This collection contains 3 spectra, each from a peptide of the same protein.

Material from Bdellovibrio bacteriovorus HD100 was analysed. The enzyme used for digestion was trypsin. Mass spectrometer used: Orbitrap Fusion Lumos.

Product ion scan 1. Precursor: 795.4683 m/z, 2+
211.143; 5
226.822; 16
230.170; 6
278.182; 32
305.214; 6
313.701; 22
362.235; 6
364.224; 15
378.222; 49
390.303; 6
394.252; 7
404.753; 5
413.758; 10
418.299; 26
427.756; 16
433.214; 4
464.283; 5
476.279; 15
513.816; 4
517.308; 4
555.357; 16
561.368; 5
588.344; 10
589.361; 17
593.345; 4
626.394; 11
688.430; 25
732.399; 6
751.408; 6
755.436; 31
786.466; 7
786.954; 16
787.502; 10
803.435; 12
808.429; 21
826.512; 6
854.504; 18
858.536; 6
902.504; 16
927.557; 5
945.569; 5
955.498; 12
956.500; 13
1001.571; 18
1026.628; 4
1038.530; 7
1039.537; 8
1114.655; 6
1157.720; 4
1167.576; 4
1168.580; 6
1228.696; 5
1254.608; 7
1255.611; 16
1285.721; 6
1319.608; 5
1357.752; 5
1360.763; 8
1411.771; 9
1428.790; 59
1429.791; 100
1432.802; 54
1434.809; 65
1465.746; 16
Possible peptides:
1. [TMTpro]-GNLVVASVLSGNR [99%]
Peaks accounted for: cleaved tag (305.21); b1 (362.24); y4 (433.21); b2 (476.28); a3 (561.37); b3 (589.36); b4 (688.43); y7 (732.40); prec-H2O++ (786.47); prec-NH3++ (786.95); b5 (787.50); y8 (803.44); b6 (858.54); y9 (902.50); b7-H2O (927.56); b7 (945.57); y10 (1001.57); b8-H2O (1026.63); y11 (1114.66); b9 (1157.72); y12 (1228.70)
Probable co-eluting peptide: [TMTpro]-IHAEVPLSEM[Oxidation]FGYATQLR (3+, m/z 794.75): y4 (517.31); b2 (555.36); y5 (588.34); b3 (626.39); y6 (751.41); b4 (755.44); y7 (808.43); b5 (854.50); y8 (955.50)

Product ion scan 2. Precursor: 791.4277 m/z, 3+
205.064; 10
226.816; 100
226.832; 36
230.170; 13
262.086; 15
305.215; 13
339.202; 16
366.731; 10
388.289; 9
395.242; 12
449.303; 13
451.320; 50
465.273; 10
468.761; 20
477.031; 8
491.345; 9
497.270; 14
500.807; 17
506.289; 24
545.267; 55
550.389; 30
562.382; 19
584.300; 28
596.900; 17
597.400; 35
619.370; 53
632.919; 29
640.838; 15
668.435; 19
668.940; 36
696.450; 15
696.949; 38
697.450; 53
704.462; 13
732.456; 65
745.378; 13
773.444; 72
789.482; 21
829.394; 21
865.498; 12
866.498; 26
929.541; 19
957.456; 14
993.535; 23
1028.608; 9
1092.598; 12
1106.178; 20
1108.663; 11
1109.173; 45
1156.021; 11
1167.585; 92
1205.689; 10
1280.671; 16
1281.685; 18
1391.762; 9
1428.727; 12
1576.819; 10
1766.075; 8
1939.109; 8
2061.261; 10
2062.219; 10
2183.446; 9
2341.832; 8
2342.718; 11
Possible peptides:
1. [TMTpro]-SNLIGM[Oxidation]GVLPLQFHPGTDR [99%]
Peaks accounted for: internal-GM[Oxidation]G (262.09); cleaved tag (305.22); internal-PLQ (339.20); b2 (506.29); y5 (545.27); y10++ (584.30); b3 (619.37); y11++ (640.84); a4 (704.46); b4 (732.46); b5 (789.48); y7 (829.39); b7-CH4SO (929.54); y8 (957.46); b7 (993.54); b8-CH4SO (1028.61); b8 (1092.60); y10 (1167.59); b9 (1205.69); y11 (1280.67); y11 13C (1281.69); y15-CH4SO (1576.82)

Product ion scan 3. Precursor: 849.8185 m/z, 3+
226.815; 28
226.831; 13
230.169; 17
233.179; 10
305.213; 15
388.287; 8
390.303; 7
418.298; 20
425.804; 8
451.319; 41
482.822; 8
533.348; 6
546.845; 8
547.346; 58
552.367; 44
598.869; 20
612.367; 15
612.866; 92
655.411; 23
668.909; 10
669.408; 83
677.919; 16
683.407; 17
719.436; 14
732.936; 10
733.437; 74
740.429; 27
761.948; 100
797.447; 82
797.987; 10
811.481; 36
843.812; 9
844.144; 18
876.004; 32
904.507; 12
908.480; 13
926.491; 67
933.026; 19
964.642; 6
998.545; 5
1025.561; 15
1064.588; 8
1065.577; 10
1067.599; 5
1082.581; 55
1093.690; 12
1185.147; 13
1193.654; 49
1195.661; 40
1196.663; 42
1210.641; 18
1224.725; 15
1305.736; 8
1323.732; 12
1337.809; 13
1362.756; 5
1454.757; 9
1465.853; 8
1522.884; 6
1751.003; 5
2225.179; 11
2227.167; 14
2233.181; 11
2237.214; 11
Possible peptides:
1. [TMTpro]-IK[TMTpro]NEMLQGVEGGMTK[TMTpro] [99%]
Peaks accounted for: cleaved tag (305.21); a1 (390.30); b1 (418.30); b2++ (425.80); y1 (451.32); b3++ (482.82); b4++ (547.35); y2 (552.37); b5++ (612.87); b6++ (669.41); y3 (683.41); b7++ (733.44); y4 (740.43); b8++ (761.95); y5 (797.45); b9++ (811.48); prec-H2O+++ (843.81); prec-NH3+++ (844.14); b10++ (876.00); b11++ (904.51); y6-H2O (908.48); y6 (926.49); b12++ (933.03); b3 (964.64); b13++ (998.55); y7 (1025.56); y14++ (1065.58); y8 (1082.58); b4 (1093.69); y9 (1210.64); b5 (1224.73); y10 (1323.73); b6 (1337.81); y11 (1454.76); b8 (1522.88); b10 (1751.00)

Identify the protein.
Aconitate hydratase (acnA, Q6MIH9).

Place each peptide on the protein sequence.
GNLVVASVLSGNR (525-537), IKNEMLQGVEGGMTK (729-743), SNLIGMGVLPLQFHPGTDR (807-825).

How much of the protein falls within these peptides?
5% coverage, from 47 of 894 residues.